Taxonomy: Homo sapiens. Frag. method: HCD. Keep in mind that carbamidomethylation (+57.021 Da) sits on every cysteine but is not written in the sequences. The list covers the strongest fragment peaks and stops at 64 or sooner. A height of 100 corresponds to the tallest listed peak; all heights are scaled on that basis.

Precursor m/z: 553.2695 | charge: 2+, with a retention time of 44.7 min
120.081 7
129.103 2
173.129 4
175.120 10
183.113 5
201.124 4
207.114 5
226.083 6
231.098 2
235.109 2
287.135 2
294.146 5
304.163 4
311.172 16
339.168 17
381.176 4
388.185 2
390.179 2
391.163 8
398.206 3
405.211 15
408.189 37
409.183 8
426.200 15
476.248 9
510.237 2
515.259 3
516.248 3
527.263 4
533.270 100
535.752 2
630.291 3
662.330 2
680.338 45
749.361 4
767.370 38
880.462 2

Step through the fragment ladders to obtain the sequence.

The precursor m/z of 553.2695 at charge 2+ translates to a neutral mass of 1104.524 Da.

Series: y; read from: C-terminus; start: water plus a proton (19.018):
y1 175.120: +156.102 = R
y2 304.163: +129.043 = E
y3 405.211: +101.048 = T
y4 476.248: +71.037 = A
y5 533.270: +57.022 = G
y6 680.338: +147.068 = F
y7 767.370: +87.032 = S
y8 880.462: +113.092 = L/I
Remaining mass between the last y ion and MH+: 225.07 = a gap that this step does not resolve

With a proton (1.007) as the starting point, the b ladder from the N-terminus reads:
b? 226.083: +225.076 = a gap that this step does not resolve
b? 339.168: +113.085 = L/I
b? 426.200: +87.032 = S
b? 630.291: +204.091 = a gap consistent with F + G

Sequence with mass gaps: (225.076 Da)LSFGATER. Any L could be I.

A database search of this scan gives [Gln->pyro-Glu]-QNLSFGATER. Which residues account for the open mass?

[Gln->pyro-Glu]-QN accounts for the 225.076 gap (calc. 225.075).
Its calculated mass is 1104.520 Da, and the precursor gives 1104.524.

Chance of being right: 99%
What each peak is: 533.270 is y(5); 680.338 is y(6); 767.370 is y(7); 408.189 is b(4)-H2O; 339.168 is b(3); 311.172 is a(3); 405.211 is y(3); 426.200 is b(4); 175.120 is y(1); 476.248 is y(4); 120.081 is imm F; 226.083 is b(2); 183.113 is LS-H2O internal; 207.114 is SF-CO internal; 749.361 is y(7)-H2O; 304.163 is y(2); 173.129 is LS-CO internal; 201.124 is LS internal; 630.291 is b(6); 398.206 is a(4); 515.259 is y(5)-H2O; 516.248 is y(5)-NH3; 388.185 is y(3)-NH3; 287.135 is y(2)-NH3; 231.098 is TE internal; 880.462 is y(8); 235.109 is SF internal; 662.330 is y(6)-H2O